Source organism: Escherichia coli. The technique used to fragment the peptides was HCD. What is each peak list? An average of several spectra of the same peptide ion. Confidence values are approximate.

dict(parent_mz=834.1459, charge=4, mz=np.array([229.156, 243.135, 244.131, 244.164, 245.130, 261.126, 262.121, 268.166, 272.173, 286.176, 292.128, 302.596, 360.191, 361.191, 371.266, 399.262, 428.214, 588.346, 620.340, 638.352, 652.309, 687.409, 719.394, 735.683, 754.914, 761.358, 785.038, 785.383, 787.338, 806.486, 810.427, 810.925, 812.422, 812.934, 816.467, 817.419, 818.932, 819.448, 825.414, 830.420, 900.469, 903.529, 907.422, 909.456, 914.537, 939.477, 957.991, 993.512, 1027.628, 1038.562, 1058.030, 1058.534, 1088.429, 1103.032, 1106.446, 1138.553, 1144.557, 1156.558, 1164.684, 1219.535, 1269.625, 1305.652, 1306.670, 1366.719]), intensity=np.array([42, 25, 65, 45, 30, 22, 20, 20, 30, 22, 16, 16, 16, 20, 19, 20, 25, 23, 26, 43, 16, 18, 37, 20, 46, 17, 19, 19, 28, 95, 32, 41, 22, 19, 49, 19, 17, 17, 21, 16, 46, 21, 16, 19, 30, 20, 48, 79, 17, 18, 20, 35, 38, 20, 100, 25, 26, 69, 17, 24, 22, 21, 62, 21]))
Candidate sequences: {"E[Glu->pyro-Glu]LAEHN[Deamidated]GAEGDLEADYQAASDHLNLVQTALR": 0.90}
Modified residues: cyclisation to pyroglutamate on E1 and deamidation on N6
Formula: C141H217N41O53
Explained intensity: 39%
Source protein: Chromosome partition protein MukB (mukB, P22523)
Species: Escherichia coli
Peak assignments:
- 588.346: y5
- 687.409: y6
- 914.537: y8
- 1027.628: y9
- 1164.684: y10
- 1366.719: y12
- 719.394: y13^2+
- 754.914: y14^2+
- 818.932: y15^2+
- 900.469: y16^2+
- 957.991: y17^2+
- 993.512: y18^2+
- 1058.030: y19^2+
- 1106.446: b11
- 1219.535: b12
- 810.427: y15-17^2+
- 787.338: b8-18
- 1088.429: b11-18
- 268.166: a3
- 286.176: TAL internal
- 810.925: y15-17^2+ isotope
- 1058.534: y19^2+ isotope